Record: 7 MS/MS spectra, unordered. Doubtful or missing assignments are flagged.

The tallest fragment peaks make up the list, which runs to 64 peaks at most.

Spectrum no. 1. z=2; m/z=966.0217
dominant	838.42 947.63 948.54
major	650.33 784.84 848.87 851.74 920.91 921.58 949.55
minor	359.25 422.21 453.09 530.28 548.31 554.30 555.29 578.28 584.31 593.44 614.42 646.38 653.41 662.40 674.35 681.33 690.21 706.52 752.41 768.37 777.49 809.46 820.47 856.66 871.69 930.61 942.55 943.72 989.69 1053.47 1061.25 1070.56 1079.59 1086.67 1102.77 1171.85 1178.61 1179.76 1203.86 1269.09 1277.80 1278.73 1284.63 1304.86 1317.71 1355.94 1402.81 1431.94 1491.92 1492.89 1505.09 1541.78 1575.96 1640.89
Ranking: not identified

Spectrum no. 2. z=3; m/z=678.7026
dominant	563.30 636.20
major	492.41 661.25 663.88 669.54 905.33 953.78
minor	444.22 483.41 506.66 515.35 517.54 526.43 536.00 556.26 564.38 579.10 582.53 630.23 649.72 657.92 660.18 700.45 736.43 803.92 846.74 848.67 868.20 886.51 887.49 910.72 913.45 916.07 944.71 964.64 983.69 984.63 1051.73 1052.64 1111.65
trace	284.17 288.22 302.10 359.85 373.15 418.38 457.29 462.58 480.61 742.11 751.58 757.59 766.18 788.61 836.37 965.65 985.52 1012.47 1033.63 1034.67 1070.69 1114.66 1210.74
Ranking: none found

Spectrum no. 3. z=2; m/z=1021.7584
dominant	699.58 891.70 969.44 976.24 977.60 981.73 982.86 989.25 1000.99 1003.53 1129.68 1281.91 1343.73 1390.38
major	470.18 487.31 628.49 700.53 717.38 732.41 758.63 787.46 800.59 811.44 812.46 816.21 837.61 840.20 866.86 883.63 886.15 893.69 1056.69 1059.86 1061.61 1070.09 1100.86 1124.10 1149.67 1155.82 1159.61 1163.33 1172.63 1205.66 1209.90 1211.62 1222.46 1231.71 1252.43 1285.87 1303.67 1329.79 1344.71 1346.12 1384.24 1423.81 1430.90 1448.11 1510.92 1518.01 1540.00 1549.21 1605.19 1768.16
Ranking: none found

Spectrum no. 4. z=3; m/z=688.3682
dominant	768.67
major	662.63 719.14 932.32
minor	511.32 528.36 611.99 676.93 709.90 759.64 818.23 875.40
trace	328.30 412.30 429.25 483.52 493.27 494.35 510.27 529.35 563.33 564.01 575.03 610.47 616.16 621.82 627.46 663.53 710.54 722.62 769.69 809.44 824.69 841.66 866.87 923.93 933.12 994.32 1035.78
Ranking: no peptide assigned

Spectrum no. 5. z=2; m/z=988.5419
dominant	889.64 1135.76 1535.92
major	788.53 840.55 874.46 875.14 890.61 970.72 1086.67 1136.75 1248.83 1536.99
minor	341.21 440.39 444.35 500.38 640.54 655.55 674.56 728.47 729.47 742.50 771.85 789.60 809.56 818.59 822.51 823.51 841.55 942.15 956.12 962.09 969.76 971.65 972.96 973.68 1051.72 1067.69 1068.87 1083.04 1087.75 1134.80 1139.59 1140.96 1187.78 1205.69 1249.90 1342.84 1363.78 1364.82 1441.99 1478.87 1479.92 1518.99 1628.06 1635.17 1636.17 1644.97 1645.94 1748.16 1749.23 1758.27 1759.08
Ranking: no peptide assigned

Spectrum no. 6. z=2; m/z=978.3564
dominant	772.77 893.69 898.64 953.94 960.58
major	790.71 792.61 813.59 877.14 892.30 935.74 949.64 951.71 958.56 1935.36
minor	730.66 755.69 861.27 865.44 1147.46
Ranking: no reliable match

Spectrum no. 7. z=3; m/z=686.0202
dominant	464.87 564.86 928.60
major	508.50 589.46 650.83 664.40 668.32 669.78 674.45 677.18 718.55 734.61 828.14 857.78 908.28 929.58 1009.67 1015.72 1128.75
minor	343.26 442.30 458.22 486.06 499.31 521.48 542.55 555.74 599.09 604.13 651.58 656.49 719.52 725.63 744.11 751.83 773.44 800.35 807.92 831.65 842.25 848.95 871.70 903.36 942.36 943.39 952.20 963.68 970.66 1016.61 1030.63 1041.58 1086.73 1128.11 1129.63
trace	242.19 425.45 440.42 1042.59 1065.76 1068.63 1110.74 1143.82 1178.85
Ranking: none found

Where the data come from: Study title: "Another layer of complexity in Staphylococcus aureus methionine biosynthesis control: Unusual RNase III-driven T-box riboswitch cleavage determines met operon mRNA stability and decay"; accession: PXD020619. Organism of origin: Staphylococcus aureus subsp. aureus str. Newman. Digestion was done with trypsin. Fragment m/z values are accurate only to about 0.5.